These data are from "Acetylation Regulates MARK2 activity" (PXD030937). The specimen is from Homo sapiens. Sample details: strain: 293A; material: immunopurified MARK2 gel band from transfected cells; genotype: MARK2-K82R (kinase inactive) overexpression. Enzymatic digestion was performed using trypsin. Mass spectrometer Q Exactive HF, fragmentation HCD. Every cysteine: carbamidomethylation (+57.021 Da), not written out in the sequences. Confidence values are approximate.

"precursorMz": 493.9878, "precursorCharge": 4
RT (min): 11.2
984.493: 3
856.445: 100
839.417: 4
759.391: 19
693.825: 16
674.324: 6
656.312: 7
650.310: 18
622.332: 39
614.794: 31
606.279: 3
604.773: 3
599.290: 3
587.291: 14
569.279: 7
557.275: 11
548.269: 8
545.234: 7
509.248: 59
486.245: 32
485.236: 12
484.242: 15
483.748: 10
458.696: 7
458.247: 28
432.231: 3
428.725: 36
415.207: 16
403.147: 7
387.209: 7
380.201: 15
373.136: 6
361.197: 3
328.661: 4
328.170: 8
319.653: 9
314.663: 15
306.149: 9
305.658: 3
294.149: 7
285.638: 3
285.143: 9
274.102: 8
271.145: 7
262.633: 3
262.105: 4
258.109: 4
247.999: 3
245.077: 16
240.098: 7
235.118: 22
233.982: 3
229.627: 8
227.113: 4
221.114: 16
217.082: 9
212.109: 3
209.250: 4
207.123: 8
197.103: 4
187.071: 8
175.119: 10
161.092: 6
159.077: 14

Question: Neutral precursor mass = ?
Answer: Taking the proton mass 1.00728 off the m/z and then multiplying by 4 gives 1971.922 Da.

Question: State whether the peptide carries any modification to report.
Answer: No modification to report.

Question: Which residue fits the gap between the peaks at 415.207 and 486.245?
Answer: A gap of 71.038 fits alanine (A), residue mass 71.037.

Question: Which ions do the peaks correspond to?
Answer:
159.08  int(SA)
175.12  y1
187.07  int(AD)
197.10  b2-NH3
207.12  int(PH-CO)
217.08  int(DE-CO)
235.12  int(PH)
240.10  int(EQ-H2O)
245.08  int(DE)
258.11  int(EQ)
274.10  int(SAD)
285.14  b6-H2O++
285.64  b6-NH3++
294.15  b6++
328.17  b3
328.66  b7-H2O++
373.14  int(DEQ)
380.20  y6++
387.21  a4
403.15  int(SADE)
415.21  b4
428.73  y7++
458.25  a5
484.24  y8-NH3++
486.25  b5
509.25  y4
548.27  y9-H2O++
557.28  y9++
569.28  b6-H2O
587.29  b6
606.28  y10-NH3++
614.79  y10++
622.33  y5
650.31  y11++
656.31  b7-H2O
674.32  b7
693.83  y12++
759.39  y6
839.42  y7-NH3
856.45  y7
984.49  y8

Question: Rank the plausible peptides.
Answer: GRNSATSADEQPHIGNYR
How sure: firm

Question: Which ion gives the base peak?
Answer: Assignment for m/z 856.445: y7, i.e. the last 7 residues (PHIGNYR), charge 1+.

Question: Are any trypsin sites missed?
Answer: The sequence shows 1: after R2.

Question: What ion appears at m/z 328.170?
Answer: That peak, m/z 328.170, is b3: the first 3 residues (GRN), charge 1+.